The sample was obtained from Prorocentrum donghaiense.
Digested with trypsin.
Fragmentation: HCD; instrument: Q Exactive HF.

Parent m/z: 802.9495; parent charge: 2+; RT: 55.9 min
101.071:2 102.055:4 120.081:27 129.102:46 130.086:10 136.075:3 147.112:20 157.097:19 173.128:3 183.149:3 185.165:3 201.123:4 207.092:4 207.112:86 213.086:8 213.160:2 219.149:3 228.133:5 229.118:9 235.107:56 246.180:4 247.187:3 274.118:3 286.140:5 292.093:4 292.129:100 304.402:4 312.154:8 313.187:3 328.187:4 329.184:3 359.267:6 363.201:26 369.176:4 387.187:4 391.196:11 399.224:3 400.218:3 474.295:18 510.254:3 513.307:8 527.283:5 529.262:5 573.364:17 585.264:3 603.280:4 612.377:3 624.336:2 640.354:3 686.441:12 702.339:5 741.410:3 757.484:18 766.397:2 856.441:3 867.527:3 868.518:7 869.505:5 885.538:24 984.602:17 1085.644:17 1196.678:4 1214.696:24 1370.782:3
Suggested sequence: unassigned
Precursor neutral mass: 1603.884 Da